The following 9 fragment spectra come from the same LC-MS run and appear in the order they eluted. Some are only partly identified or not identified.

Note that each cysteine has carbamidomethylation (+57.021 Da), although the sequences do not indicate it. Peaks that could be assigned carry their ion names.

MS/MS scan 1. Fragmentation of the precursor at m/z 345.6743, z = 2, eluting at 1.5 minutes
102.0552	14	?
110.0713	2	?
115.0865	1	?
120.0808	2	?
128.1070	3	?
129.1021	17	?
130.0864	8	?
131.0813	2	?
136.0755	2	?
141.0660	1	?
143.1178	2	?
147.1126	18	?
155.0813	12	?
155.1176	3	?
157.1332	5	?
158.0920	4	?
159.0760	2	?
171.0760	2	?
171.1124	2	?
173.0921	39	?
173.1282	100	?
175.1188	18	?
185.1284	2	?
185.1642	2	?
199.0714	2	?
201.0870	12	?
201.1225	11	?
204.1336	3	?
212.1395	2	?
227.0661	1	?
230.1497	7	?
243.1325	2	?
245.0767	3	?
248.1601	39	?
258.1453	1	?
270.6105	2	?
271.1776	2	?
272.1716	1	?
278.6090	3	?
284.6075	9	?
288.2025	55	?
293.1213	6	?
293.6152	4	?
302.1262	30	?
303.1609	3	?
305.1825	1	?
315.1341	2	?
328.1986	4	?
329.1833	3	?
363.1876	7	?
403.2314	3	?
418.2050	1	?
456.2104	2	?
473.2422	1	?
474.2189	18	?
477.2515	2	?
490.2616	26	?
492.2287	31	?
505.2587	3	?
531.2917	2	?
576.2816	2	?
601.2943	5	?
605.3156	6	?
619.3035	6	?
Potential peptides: none found

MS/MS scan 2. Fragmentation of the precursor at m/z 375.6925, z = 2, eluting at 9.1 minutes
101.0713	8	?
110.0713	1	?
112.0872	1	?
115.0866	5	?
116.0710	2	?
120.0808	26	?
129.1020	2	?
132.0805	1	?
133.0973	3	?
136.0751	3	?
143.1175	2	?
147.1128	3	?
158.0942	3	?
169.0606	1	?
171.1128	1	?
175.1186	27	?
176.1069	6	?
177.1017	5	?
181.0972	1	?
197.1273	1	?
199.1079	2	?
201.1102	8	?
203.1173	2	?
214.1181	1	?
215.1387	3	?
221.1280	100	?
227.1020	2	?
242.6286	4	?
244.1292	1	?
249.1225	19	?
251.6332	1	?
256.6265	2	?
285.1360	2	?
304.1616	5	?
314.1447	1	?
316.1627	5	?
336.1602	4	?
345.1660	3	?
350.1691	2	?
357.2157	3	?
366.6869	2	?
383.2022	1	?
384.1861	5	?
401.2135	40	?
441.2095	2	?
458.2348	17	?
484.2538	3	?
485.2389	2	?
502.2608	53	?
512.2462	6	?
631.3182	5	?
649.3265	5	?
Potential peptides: unknown

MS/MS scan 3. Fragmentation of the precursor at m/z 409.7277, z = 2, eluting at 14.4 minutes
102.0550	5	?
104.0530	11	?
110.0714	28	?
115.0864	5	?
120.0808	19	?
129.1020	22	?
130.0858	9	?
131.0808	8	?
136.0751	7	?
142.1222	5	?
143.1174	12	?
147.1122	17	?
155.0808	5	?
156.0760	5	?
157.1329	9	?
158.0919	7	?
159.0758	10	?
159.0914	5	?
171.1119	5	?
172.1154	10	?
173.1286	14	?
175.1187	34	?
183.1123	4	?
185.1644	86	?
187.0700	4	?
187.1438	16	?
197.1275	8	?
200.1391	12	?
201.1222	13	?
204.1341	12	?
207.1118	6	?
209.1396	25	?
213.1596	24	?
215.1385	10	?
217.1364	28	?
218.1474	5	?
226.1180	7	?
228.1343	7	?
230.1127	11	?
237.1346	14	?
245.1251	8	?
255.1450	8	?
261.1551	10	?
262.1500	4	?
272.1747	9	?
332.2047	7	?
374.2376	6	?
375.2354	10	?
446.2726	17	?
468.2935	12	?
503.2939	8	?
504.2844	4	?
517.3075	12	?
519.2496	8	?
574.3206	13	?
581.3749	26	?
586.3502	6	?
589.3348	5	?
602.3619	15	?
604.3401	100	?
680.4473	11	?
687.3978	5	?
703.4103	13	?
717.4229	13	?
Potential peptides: none found

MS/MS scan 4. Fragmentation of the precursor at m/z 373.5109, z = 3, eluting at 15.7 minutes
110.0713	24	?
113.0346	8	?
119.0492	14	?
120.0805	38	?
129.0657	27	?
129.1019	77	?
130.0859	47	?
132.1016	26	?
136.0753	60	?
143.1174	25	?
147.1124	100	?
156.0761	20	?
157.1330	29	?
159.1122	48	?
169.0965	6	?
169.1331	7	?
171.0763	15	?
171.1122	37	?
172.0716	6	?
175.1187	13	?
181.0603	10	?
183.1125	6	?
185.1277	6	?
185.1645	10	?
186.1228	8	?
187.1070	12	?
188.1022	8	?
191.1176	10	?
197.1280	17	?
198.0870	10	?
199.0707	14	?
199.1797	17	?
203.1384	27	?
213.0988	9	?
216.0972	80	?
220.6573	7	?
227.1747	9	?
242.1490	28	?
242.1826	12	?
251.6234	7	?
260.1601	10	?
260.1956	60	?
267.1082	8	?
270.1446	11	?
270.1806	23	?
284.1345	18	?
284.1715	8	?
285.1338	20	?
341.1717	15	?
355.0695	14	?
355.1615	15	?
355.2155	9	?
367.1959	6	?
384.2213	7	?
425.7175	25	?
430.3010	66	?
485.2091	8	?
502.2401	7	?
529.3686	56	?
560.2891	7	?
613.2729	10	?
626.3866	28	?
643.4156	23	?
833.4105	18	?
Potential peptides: no confident match

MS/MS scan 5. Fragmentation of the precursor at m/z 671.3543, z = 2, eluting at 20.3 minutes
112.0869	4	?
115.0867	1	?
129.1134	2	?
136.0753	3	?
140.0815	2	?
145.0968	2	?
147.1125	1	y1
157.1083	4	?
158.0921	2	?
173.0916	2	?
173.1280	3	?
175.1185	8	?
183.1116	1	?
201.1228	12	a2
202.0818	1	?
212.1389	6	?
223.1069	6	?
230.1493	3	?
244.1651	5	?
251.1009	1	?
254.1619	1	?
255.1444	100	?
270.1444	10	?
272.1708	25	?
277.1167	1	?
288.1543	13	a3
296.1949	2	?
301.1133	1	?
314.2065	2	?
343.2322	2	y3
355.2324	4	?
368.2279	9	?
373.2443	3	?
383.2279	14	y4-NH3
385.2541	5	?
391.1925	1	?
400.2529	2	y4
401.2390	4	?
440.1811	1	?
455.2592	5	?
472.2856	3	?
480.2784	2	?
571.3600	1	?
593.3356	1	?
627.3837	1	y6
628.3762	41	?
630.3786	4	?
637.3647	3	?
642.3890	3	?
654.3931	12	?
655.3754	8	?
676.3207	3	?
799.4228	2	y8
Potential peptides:
  EVSNLGDQVGPVK: 0.20
  TAEGAQAALADPVK: 0.15
The evidence is split between these peptides.

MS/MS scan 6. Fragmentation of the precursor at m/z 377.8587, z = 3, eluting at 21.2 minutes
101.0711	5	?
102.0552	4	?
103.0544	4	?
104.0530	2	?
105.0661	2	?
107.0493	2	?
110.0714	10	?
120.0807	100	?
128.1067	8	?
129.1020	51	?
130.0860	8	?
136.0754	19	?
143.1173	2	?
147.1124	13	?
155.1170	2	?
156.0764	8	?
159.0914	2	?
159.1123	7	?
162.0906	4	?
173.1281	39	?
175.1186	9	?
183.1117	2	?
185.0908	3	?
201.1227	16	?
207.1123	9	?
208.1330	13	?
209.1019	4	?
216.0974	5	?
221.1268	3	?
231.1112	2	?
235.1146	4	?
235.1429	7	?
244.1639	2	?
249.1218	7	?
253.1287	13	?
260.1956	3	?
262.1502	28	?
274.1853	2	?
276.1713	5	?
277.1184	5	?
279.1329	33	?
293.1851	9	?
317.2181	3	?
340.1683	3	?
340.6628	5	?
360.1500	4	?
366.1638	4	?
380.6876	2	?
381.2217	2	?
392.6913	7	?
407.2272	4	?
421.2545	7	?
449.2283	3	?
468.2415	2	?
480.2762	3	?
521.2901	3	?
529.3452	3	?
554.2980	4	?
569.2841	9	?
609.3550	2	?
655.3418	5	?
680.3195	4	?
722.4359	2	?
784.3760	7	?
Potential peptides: not identified

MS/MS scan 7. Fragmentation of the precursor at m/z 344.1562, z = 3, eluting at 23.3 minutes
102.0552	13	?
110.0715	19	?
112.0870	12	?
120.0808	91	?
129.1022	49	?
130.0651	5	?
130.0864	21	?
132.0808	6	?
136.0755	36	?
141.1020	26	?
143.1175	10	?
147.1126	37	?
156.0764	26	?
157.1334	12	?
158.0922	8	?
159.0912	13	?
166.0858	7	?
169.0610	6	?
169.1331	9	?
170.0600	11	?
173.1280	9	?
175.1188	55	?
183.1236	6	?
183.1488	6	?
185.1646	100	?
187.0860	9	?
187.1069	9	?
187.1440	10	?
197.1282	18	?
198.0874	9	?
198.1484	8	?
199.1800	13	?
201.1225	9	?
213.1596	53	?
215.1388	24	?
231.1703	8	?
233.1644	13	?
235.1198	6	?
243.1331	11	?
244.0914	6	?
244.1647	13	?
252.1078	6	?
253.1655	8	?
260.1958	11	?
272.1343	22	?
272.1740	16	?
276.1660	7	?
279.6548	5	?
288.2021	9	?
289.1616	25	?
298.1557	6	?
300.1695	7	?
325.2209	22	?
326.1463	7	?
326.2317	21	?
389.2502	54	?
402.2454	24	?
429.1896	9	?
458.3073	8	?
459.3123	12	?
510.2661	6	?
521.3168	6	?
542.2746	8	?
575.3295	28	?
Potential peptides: none found

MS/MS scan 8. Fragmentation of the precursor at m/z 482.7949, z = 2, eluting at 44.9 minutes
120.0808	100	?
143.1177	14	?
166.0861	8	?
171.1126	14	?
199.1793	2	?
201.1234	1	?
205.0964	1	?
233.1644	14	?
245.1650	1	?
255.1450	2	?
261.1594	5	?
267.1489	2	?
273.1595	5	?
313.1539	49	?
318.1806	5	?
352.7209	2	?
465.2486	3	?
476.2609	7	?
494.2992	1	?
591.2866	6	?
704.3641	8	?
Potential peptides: unidentified

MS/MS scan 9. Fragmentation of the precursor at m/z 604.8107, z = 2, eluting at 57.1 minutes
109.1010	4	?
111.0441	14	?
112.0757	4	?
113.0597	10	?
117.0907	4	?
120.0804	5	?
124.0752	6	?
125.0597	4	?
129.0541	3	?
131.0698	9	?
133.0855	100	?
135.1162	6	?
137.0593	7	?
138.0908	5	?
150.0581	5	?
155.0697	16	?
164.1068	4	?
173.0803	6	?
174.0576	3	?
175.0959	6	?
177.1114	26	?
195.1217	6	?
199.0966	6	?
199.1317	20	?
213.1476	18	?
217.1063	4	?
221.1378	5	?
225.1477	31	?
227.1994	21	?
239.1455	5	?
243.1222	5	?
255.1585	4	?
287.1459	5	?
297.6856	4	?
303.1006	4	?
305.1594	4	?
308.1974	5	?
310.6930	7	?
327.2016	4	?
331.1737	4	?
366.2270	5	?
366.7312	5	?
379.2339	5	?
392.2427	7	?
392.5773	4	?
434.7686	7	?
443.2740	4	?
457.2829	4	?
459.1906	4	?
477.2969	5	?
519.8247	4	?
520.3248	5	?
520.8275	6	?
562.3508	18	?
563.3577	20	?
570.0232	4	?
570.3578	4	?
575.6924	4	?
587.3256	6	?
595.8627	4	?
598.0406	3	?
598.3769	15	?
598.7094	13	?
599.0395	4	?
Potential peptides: unidentified

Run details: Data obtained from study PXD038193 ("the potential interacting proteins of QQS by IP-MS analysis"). The analysed material came from Arabidopsis thaliana. The study looks for proteins that interact with QQS in Arabidopsis anthers at flower stages 12-15. Anthers from plants overexpressing tagged QQS (35S:QQS-Flag or 35S:QQS-GFP) and from wild type were immunoprecipitated with anti-FLAG or anti-GFP and analysed by MS. Wild type serves as the background control for each tag. Anthers at flower stages 12-15 were collected; proteins were immunoprecipitated via the FLAG or GFP tag and analysed by LC-MS/MS on an LTQ instrument. Recorded for this sample: material: anthers; time: flower stage 12-15; genotype: wild type; extract: anti-FLAG immunoprecipitation. Digestion of the proteins employed trypsin. Instrument = LTQ; fragmentation = HCD.